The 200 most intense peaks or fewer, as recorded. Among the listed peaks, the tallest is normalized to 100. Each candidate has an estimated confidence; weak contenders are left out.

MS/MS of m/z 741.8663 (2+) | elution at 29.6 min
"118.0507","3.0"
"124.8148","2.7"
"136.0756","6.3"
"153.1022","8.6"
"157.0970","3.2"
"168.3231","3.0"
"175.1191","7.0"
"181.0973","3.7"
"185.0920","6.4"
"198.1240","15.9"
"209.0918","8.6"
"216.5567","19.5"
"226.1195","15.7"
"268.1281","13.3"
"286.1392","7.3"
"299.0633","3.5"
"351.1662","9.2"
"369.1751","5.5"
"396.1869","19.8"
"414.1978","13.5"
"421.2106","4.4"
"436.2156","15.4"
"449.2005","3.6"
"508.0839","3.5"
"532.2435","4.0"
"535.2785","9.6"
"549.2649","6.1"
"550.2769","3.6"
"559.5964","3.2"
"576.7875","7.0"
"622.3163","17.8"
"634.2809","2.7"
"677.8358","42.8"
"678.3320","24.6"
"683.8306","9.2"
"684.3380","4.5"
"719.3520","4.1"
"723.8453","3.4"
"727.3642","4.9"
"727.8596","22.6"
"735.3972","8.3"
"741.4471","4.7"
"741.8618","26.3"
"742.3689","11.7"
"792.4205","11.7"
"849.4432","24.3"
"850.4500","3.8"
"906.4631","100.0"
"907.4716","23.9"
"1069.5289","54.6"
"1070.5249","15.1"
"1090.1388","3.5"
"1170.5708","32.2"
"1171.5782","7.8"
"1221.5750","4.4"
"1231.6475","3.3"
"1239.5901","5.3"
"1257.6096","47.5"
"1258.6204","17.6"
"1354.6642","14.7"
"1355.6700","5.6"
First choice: (cam)-APSTYGGGLSVSSSR - moderate
Neutral mass: 1481.718 Da
Assigned peaks: Imm-Y (136.0756) | internal PS-28 (157.0970) | y1 (175.1191) | internal PS (185.0920) | a2 (198.1240) | b2 (226.1195) | internal PST-18 (268.1281) | internal PST (286.1392) | b4-18 (396.1869) | b4 (414.1978) | y4 (436.2156) | internal PSTY (449.2005) | y5 (535.2785) | y12-18^2+ (576.7875) | y6 (622.3163) | b6 (634.2809) | y14^2+ (677.8358) | y14^2+ iso1 (678.3320) | y7 (735.3972) | parent^2+ (741.8618) | parent^2+ iso1 (742.3689) | y8 (792.4205) | y9 (849.4432) | y9 iso1 (850.4500) | y10 (906.4631) | y10 iso1 (907.4716) | y11 (1069.5289) | y11 iso1 (1070.5249) | y12 (1170.5708) | y12 iso1 (1171.5782) | b13 (1221.5750) | y13-18 (1239.5901) | y13 (1257.6096) | y13 iso1 (1258.6204) | y14 (1354.6642) | y14 iso1 (1355.6700)

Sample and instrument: The sample was sourced from Homo sapiens. Digest: trypsin. The mass spectrometer used was Q Exactive, with HCD as the fragmentation method.